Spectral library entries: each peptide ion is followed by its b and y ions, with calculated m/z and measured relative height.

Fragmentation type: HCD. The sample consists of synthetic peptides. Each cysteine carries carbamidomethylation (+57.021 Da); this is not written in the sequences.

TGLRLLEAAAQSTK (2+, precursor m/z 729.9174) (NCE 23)
147.113 609 y1
248.160 569 y2
335.193 999 y3
428.262 180 b4
498.795 210 b10^2+
534.288 400 y5
541.346 150 b5
562.825 210 b11^2+
605.325 160 y6
606.341 280 b12^2+
654.430 190 b6
656.865 130 b13^2+
676.362 809 y7
783.472 619 b7
805.405 110 y8
854.509 220 b8
918.489 100 y9
925.547 529 b9
996.584 500 b10
1031.573 190 y10
1124.642 569 b11
1211.674 380 b12
1312.722 300 b13

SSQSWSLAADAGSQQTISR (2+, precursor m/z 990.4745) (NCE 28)
175.119 34 y1
262.151 379 y2
303.130 34 b3
375.235 34 y3
390.162 138 b4
476.283 172 y4
576.241 34 b5
604.341 34 y5
732.400 69 y6
776.357 34 b7
819.432 172 y7
847.394 103 b8
876.453 551 y8
918.432 69 b9
947.490 517 y9
1062.517 620 y10
1133.555 689 y11
1204.592 999 y12
1317.676 276 y13
1404.708 379 y14
1590.787 34 y15

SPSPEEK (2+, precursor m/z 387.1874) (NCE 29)
147.113 250 y1
185.092 769 b2
251.629 150 y4^2+
272.124 100 b3
276.155 410 y2
295.145 60 y5^2+
343.671 839 y6^2+
369.177 20 b4
405.198 100 y3
498.219 10 b5
502.251 989 y4
589.283 999 y5
686.336 160 y6

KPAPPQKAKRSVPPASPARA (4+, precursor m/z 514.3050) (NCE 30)
207.627 200 y4^2+
226.155 60 b2
251.143 90 y5^2+
297.192 50 b3
317.193 60 y3
335.188 90 y7^2+
383.714 470 y8^2+
394.245 40 b4
409.748 20 b8^2+
414.246 579 y4
430.266 30 b12^3+
462.617 400 b13^3+
479.288 20 y14^3+
491.298 20 b5
494.968 190 b14^3+
501.278 539 y5
518.647 190 b15^3+
547.658 180 b16^3+
554.325 70 y16^3+
572.315 340 y6
586.676 999 y17^3+
610.355 200 y18^3+
618.862 90 y12^2+
619.356 110 b6
642.706 829 y19^3+
644.896 270 b12^2+
654.381 190 y13^2+
669.368 440 y7
693.422 30 b13^2+
718.428 110 y14^2+
766.421 90 y8
777.467 120 b15^2+
782.458 20 y15^2+
820.983 50 b16^2+
830.984 80 y16^2+
879.510 130 y17^2+

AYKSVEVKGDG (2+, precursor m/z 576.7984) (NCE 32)
191.066 30 y2
235.108 110 b2
363.203 60 b3
376.183 679 y4
450.235 160 b4
459.748 879 y9^2+
475.251 350 y5
481.769 30 b9^2+
539.282 110 b10^2+
541.280 210 y10^2+
549.303 100 b5
604.294 310 y6
678.346 120 b6
703.362 330 y7
777.414 120 b7
790.394 999 y8
905.509 30 b8
918.489 430 y9

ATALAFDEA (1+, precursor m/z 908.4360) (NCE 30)
173.092 207 b2
219.098 75 y2
244.129 565 b3
357.213 999 b4
428.250 603 b5
481.193 132 y4
552.230 75 y5
575.319 94 b6
690.346 75 b7

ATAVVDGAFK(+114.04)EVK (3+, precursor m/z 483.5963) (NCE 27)
147.113 220 y1
173.092 579 b2
244.129 30 b3
246.181 140 y2
343.198 50 b4
375.224 90 y3
382.719 100 y5^2+
418.237 20 y6^2+
446.748 140 y7^2+
504.261 200 y8^2+
553.796 470 y9^2+
603.330 220 y10^2+
614.314 30 b7
617.362 340 y4
638.848 210 y11^2+
689.372 90 y12^2+
764.430 420 y5
835.467 130 y6
892.489 460 y7
1007.516 999 y8
1106.584 480 y9

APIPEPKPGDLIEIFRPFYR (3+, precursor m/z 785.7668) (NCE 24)
169.097 333 b2
282.181 333 b3
811.938 166 y13^2+
924.512 500 y15^2+
1037.560 999 y17^2+

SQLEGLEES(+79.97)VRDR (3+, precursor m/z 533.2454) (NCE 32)
175.119 270 y1
216.098 999 b2
273.161 60 y4^2+
290.146 40 y2
329.182 110 b3
446.247 30 y3
545.315 30 y4
570.756 150 y9^2+
635.277 50 y10^2+
691.819 130 y11^2+
841.356 30 y6

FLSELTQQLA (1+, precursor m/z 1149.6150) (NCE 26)
477.234 460 b4
590.318 330 b5
691.366 200 b6
819.425 490 b7
947.483 999 b8
1060.567 789 b9

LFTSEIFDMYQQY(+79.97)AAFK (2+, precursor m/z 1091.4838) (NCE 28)
147.113 120 y1
261.160 410 b2
294.181 170 y2
362.207 150 b3
436.255 150 y4
578.282 420 b5
679.285 170 y5
691.366 100 b6
807.344 290 y6
1098.466 599 y8
1229.506 579 y9
1344.533 769 y10
1491.601 999 y11
1604.686 400 y12

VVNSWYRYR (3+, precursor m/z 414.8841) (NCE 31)
175.119 110 y1
199.144 60 b2
329.177 20 y4^2+
338.182 50 y2
422.217 40 y5^2+
465.733 110 y6^2+
522.754 999 y7^2+
572.288 629 y8^2+
657.347 20 y4
843.426 20 y5
930.458 10 y6